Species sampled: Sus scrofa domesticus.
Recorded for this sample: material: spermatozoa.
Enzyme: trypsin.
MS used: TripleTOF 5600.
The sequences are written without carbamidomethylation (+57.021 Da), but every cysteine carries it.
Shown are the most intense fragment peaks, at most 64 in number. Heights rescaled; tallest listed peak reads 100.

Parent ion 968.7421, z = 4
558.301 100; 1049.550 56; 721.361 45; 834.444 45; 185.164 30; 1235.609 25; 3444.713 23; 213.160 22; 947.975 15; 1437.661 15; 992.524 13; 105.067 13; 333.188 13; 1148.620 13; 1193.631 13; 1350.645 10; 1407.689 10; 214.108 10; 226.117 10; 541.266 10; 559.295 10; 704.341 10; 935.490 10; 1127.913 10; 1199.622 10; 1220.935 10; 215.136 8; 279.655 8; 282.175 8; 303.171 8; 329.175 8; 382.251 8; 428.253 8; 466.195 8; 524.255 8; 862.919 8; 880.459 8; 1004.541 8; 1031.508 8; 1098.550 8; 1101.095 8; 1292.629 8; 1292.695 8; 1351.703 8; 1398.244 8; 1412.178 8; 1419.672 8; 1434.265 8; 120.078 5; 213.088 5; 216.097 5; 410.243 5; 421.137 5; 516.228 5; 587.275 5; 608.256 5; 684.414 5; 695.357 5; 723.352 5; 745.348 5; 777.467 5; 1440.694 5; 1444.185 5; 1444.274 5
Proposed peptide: LVSQPSTQTAFHM(+15.99)QVRPGGLVALSDGEGGTLYPQGTR
Posterior probability: 90%
Precursor error: +1.8 ppm
Matched intensity: 61%
Precursor neutral mass: 3870.939 Da
Peak labels: 120.078 Imm-F; 185.164 a2; 213.160 b2; 216.097 int. SQ; 279.655 y5 2+; 333.188 y3; 410.243 b4-H2O; 428.253 b4; 541.266 y5-NH3; 558.301 y5; 704.341 y6-NH3; 721.361 y6; 834.444 y7; 935.490 y8; 992.524 y9; 1031.508 y10-H2O; 1049.550 y10; 1199.622 b35 3+; 1235.609 y12; 1350.645 y13; 1419.672 y14-H2O; 1437.661 y14; 1440.694 b28 2+; 3444.713 y33